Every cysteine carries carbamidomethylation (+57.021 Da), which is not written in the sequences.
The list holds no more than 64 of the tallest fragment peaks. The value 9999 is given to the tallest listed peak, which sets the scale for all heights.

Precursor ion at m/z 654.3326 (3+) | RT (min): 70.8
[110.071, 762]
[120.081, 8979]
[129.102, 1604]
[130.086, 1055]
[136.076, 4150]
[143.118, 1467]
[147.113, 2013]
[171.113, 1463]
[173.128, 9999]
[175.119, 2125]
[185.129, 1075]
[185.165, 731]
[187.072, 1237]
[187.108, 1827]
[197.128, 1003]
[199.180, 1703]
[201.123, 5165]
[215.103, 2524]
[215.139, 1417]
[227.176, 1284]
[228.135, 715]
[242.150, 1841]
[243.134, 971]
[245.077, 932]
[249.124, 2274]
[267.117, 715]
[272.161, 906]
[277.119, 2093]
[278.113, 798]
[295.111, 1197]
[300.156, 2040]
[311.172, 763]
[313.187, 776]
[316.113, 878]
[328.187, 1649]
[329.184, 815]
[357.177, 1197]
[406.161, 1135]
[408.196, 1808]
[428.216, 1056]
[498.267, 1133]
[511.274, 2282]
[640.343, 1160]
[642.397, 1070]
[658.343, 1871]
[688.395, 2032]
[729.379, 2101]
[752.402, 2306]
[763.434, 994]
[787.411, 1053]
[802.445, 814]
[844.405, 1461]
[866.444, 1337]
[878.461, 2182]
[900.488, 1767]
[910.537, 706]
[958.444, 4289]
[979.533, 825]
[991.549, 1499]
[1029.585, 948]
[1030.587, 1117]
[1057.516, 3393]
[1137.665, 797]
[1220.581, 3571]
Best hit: SLAGLADIYVNDAFGAAHR
Chance of being right: 0.99
Not ruled out: nothing close
Mods: none | Elemental formula: C87H133N25O27 | Calculated monoisotopic mass: 1959.9803 Da | Matched intensity: 55% | Bonds covered: 11 of 18 | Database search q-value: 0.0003 | From protein: Phosphoglycerate kinase (pgk, A0A857DM69) | Observed mass: 1959.976 Da
Annotation: 175.119: y1+, 511.274: y5+, 658.343: y6+, 729.379: y7+, 844.405: y8+, 958.444: y9+, 1057.516: y10+, 1220.581: y11+, 201.123: b2+, 272.161: b3+, 329.184: b4+, 311.172: b4-H2O+, 173.128: a2+, 143.118: internal GL-CO, 171.113: internal GL, 185.129: internal LA, 187.072: internal AD, 242.150: internal LAG, 300.156: internal LAD, 313.187: internal AGLA, 357.177: internal GLAD, 110.071: immonium H, 120.081: immonium F, 136.076: immonium Y

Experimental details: Derived from Dehalobacter restrictus. Digestion enzyme: trypsin. Fragmentation was carried out by HCD, with Orbitrap Exploris 480 as the instrument.